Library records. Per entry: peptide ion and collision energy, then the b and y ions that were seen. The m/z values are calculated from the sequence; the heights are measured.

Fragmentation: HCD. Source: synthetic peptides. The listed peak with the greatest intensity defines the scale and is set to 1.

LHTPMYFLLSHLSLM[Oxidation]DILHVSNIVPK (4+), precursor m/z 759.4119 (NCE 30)
(244.166 1.000) <y(2)>
(251.150 0.852) <b(2)>
(352.198 0.398) <b(3)>
(895.150 0.178) <y(23)+++>
(928.832 0.162) <y(24)+++>
(893.520 0.124) <y(8)>
(657.393 0.104) <y(6)>
(847.979 0.092) <y(15)++>
(147.113 0.090) <y(1)>
(756.461 0.086) <y(7)>
(960.025 0.085) <y(17)++>
(447.264 0.082) <y(8)++>
(760.395 0.077) <b(19)+++>
(1006.604 0.066) <y(9)>
(1015.018 0.063) <b(17)++>
(791.437 0.059) <y(14)++>
(1016.567 0.057) <y(18)++>
(860.443 0.053) <b(22)+++>
(890.423 0.032) <b(7)>
(343.234 0.032) <y(3)>
(1146.643 0.027) <y(20)++>
(958.476 0.027) <b(16)++>
(727.387 0.027) <b(12)++>
(898.138 0.026) <b(23)+++>
(1003.507 0.026) <b(8)>
(691.379 0.021) <y(12)++>

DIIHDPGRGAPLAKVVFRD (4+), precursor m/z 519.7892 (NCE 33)
(494.956 1.000) <y(14)+++>
(578.985 0.896) <y(16)+++>
(536.283 0.698) <y(4)>
(635.351 0.694) <y(5)>
(616.680 0.483) <y(17)+++>
(741.931 0.469) <y(14)++>
(594.288 0.422) <b(5)>
(229.118 0.275) <b(2)>
(621.833 0.232) <b(12)++>
(437.214 0.225) <y(3)>
(516.765 0.225) <b(10)++>
(657.352 0.214) <b(13)++>
(134.045 0.176) <y(1)>
(382.227 0.151) <y(6)++>
(799.444 0.146) <y(15)++>
(721.399 0.129) <b(14)++>
(474.287 0.125) <y(8)++>
(763.446 0.104) <y(6)>
(565.291 0.085) <b(11)++>
(533.298 0.083) <y(15)+++>
(479.261 0.077) <b(4)>
(268.645 0.061) <y(4)++>
(834.483 0.058) <y(7)>
(514.291 0.057) <b(15)+++>
(318.179 0.038) <y(5)++>
(417.745 0.037) <y(7)++>
(522.814 0.031) <y(9)++>
(342.202 0.030) <b(3)>
(1032.522 0.026) <b(10)>
(648.371 0.025) <b(18)+++>
(240.134 0.021) <b(4)++>
(290.146 0.019) <y(2)>
(346.174 0.018) <b(6)++>
(452.735 0.012) <b(8)++>

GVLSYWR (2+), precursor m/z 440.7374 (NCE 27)
(611.294 1.000) <y(4)>
(724.378 0.936) <y(5)>
(524.262 0.312) <y(3)>
(157.097 0.291) <b(2)>
(362.692 0.088) <y(5)++>
(361.198 0.080) <y(2)>
(175.119 0.070) <y(1)>
(270.181 0.064) <b(3)>
(706.356 0.062) <b(6)>
(357.213 0.021) <b(4)>
(823.446 0.006) <y(6)>

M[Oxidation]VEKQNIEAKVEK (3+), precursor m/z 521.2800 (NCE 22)
(703.398 1.000) <y(6)>
(658.364 0.826) <y(11)++>
(708.364 0.457) <b(12)++>
(746.350 0.429) <b(6)>
(574.356 0.385) <y(5)>
(430.221 0.366) <b(7)++>
(373.679 0.329) <b(6)++>
(494.742 0.260) <b(8)++>
(247.111 0.207) <b(2)>
(707.899 0.203) <y(12)++>
(593.843 0.193) <y(10)++>
(147.113 0.178) <y(1)>
(287.682 0.166) <y(5)++>
(352.203 0.115) <y(6)++>
(376.154 0.089) <b(3)>
(408.745 0.087) <y(7)++>
(465.766 0.080) <y(8)++>
(643.842 0.080) <b(11)++>
(859.434 0.073) <b(7)>
(988.477 0.066) <b(8)>
(375.224 0.063) <y(3)>
(503.319 0.062) <y(4)>
(816.483 0.057) <y(7)>
(529.796 0.042) <y(9)++>
(1059.514 0.039) <b(9)>
(504.249 0.039) <b(4)>
(632.307 0.037) <b(5)>
(276.155 0.025) <y(2)>

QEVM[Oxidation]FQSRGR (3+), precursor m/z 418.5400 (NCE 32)
(375.704 1.000) <y(6)++>
(449.222 0.710) <y(7)++>
(175.119 0.306) <y(1)>
(498.756 0.295) <y(8)++>
(302.170 0.195) <y(5)++>
(238.140 0.127) <y(4)++>
(475.274 0.098) <y(4)>
(232.140 0.081) <y(2)>
(563.277 0.069) <y(9)++>
(258.108 0.043) <b(2)>
(750.401 0.028) <y(6)>
(194.624 0.019) <y(3)++>
(540.251 0.014) <b(9)++>

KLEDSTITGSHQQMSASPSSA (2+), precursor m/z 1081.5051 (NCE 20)
(901.423 1.000) <b(17)++>
(361.172 0.958) <y(4)>
(486.256 0.463) <b(4)>
(448.204 0.411) <y(5)>
(1036.981 0.385) <b(20)++>
(787.420 0.365) <b(7)>
(993.465 0.347) <b(19)++>
(1801.839 0.312) <b(17)>
(1375.591 0.252) <y(14)>
(1676.754 0.224) <y(17)>
(1714.807 0.224) <b(16)>
(888.467 0.220) <b(8)>
(1556.737 0.214) <b(14)>
(857.907 0.192) <b(16)++>
(1425.697 0.176) <b(13)>
(1274.543 0.142) <y(13)>
(737.313 0.131) <y(8)>
(606.273 0.121) <y(7)>
(1169.580 0.112) <b(11)>
(1297.638 0.111) <b(12)>
(1032.521 0.096) <b(10)>
(371.229 0.095) <b(3)>
(519.241 0.095) <y(6)>
(865.372 0.094) <y(9)>
(1017.458 0.094) <y(20)++>
(674.336 0.086) <b(6)>
(1488.675 0.084) <y(15)>
(1130.490 0.069) <y(11)>
(778.872 0.069) <b(14)++>
(1217.521 0.069) <y(12)>
(945.489 0.066) <b(9)>

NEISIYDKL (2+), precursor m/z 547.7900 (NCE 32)
(738.403 1.000) <y(6)>
(244.093 0.963) <b(2)>
(538.287 0.689) <y(4)>
(851.487 0.587) <y(7)>
(260.197 0.429) <y(2)>
(375.224 0.333) <y(3)>
(357.177 0.300) <b(3)>
(651.371 0.163) <y(5)>
(132.102 0.160) <y(1)>

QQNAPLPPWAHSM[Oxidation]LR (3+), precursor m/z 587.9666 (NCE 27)
(555.779 1.000) <y(9)++>
(660.848 0.234) <y(11)++>
(1013.499 0.081) <y(8)>
(507.253 0.058) <y(8)++>
(753.388 0.056) <y(13)++>
(1110.551 0.054) <y(9)>
(659.329 0.045) <y(5)>
(696.366 0.045) <y(12)++>
(652.341 0.040) <b(6)>
(257.124 0.036) <b(2)>
(730.366 0.035) <y(6)>
(612.321 0.031) <y(10)++>
(330.168 0.025) <y(5)++>
(522.270 0.025) <y(4)>
(442.204 0.022) <b(4)>
(916.446 0.019) <y(7)>
(365.687 0.016) <y(6)++>
(371.167 0.013) <b(3)>
(458.727 0.011) <y(7)++>
(175.119 0.011) <y(1)>

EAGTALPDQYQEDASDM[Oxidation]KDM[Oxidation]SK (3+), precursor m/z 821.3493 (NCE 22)
(960.385 1.000) <y(16)++>
(1016.927 0.181) <y(17)++>
(1052.446 0.119) <y(18)++>
(543.277 0.118) <b(6)>
(1131.480 0.061) <y(20)++>
(430.193 0.060) <b(5)>
(359.156 0.042) <b(4)>
(201.087 0.034) <b(2)>
(1102.970 0.020) <y(19)++>
(854.345 0.017) <y(14)++>
(911.859 0.015) <y(15)++>
(790.316 0.013) <y(13)++>
(258.108 0.012) <b(3)>
(771.338 0.008) <y(6)>
(386.172 0.007) <y(6)++>
(381.180 0.007) <y(3)>
(1044.434 0.007) <y(9)>
(973.396 0.005) <y(8)>
(522.720 0.005) <y(9)++>
(708.784 0.004) <y(12)++>
(496.207 0.004) <y(4)>
(640.330 0.003) <b(7)>
(644.755 0.003) <y(11)++>
(580.234 0.003) <y(10)++>

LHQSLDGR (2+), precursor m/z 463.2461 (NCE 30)
(675.342 1.000) <y(6)>
(251.150 0.860) <b(2)>
(406.704 0.773) <y(7)++>
(232.140 0.547) <y(2)>
(547.283 0.450) <y(5)>
(379.209 0.133) <b(3)>
(175.119 0.088) <y(1)>
(694.352 0.051) <b(6)>
(347.167 0.028) <y(3)>
(812.401 0.026) <y(7)>
(460.251 0.019) <y(4)>
(338.175 0.013) <y(6)++>